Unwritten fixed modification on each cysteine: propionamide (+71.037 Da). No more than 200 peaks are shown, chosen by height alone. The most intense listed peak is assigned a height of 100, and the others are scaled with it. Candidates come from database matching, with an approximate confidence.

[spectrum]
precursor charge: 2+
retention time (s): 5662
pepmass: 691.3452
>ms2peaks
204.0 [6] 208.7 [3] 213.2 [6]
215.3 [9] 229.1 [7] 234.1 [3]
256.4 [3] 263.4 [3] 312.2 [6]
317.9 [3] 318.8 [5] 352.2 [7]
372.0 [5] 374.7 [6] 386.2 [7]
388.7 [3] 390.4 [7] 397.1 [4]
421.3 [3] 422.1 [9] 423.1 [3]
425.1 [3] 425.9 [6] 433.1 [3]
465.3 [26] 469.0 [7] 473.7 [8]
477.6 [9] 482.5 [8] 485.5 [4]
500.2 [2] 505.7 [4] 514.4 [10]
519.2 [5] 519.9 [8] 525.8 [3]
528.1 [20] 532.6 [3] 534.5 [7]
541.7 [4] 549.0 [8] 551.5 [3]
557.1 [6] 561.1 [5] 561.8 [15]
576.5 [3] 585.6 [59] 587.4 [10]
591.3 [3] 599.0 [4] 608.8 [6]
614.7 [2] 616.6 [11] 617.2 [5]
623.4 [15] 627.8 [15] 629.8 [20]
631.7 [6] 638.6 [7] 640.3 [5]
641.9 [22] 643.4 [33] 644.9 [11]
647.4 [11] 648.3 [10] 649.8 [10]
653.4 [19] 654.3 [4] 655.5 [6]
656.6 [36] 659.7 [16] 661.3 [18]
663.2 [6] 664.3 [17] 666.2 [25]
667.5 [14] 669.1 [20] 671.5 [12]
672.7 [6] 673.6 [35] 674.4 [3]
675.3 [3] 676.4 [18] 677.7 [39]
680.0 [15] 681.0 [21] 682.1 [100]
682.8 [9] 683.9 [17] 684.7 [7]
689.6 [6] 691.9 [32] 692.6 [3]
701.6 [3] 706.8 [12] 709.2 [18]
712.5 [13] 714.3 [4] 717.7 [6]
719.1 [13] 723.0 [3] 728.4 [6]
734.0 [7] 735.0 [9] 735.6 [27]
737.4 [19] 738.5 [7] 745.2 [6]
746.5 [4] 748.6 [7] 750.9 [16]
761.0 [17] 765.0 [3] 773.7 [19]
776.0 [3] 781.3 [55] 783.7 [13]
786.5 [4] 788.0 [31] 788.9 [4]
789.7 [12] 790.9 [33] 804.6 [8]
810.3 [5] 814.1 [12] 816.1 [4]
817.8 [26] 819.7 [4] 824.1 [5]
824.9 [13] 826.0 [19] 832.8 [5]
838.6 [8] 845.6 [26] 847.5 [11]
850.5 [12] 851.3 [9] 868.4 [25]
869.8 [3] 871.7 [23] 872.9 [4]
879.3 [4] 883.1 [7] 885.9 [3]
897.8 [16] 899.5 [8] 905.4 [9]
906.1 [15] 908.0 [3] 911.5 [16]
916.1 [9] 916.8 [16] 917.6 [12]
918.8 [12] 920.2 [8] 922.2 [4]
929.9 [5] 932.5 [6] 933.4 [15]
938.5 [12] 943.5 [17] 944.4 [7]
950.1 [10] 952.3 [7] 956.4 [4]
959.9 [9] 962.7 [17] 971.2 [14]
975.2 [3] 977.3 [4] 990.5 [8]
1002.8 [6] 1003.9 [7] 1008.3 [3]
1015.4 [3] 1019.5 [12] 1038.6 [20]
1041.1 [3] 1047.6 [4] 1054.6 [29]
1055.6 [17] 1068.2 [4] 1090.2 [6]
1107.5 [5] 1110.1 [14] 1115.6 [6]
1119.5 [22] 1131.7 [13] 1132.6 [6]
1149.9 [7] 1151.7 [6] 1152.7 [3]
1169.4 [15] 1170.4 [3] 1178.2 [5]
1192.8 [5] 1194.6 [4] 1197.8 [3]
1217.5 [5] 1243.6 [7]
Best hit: VIDWMADEFKK
Confidence in the match: 0.99
Calculated monoisotopic mass: 1380.6748 Da | Mass error: +0.8 ppm | Bonds covered: 8 of 10 | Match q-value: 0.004 | Measured neutral mass: 1380.676 Da
Explained peaks: b2 213.2 | y3 422.1 | y3 iso1 423.1 | y9++ 585.6 | y10++ 641.9 | y5 666.2 | precursor-H2O++ 682.1 | y6 737.4 | y6 iso1 738.5 | y7 868.4 | y8 1054.6 | y8 iso1 1055.6 | b9 1107.5 | y9 1169.4 | y9 iso1 1170.4 | b10-H2O 1217.5

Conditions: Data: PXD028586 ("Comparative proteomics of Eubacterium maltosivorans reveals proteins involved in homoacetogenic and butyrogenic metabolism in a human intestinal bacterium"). Sample organism: Eubacterium maltosivorans. Sample details: material: cells; time: late exponential phase. Digestion: trypsin. Data were collected with CID fragmentation on LTQ Orbitrap. Fragments were measured at unit resolution, so match them within 0.5 m/z.